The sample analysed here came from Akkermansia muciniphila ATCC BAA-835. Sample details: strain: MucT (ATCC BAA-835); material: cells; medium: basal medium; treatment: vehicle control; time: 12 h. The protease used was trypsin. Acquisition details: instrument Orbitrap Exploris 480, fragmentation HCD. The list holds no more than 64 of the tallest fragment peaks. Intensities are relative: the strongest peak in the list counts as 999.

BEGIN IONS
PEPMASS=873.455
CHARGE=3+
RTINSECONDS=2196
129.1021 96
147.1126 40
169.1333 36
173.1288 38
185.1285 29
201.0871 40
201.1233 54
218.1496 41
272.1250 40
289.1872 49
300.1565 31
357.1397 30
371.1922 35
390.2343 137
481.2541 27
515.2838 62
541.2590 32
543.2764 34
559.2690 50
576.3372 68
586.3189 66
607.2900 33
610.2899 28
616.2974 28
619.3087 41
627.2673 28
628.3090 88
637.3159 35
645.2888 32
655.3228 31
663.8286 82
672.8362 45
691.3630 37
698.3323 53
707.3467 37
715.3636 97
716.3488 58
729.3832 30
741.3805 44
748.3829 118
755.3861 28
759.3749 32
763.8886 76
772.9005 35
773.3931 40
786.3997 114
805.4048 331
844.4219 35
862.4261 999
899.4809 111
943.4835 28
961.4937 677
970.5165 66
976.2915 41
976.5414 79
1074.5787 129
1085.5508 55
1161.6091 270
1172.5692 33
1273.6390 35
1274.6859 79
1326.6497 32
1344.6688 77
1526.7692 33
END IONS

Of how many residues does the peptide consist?
Residues: 28.

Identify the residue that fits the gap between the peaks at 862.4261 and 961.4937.
Gap of 99.0676 observed, consistent with residue mass 99.0684 for valine (V).

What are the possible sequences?
GTKEVAEALADSTAISIVGGGDSVTAAK (confidence 99%)

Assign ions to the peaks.
129.1021: y1-H2O, 147.1126: y1, 185.1285: internal AL, 201.0871: internal AE, 201.1233: y2-NH3, 218.1496: y2, 272.1250: internal AEA, 289.1872: y3, 300.1565: internal EVA, 371.1922: internal VAEA, 390.2343: y4, 481.2541: y11++, 515.2838: b5, 543.2764: b11++, 576.3372: y6, 586.3189: b6, 628.3090: b13-H2O++, 637.3159: b13++, 663.8286: b14-H2O++, 672.8362: b14++, 691.3630: y7, 698.3323: b7-NH3, 715.3636: b7, 729.3832: b15++, 748.3829: y8, 763.8886: b16-H2O++, 772.9005: b16++, 786.3997: b8, 805.4048: y9, 844.4219: y10-H2O, 862.4261: y10, 899.4809: b9, 943.4835: y11-H2O, 961.4937: y11, 970.5165: b10, 1074.5787: y12, 1085.5508: b11, 1161.6091: y13, 1172.5692: b12, 1273.6390: b13, 1274.6859: y14, 1326.6497: b14-H2O, 1344.6688: b14, 1526.7692: b16-H2O

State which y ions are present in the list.
y1, y2, y3, y4, y6, y7, y8, y9, y10, y11, y12, y13 and y14.

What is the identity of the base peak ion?
m/z 862.4261 = y10; the last 10 residues (GGGDSVTAAK), charge 1+.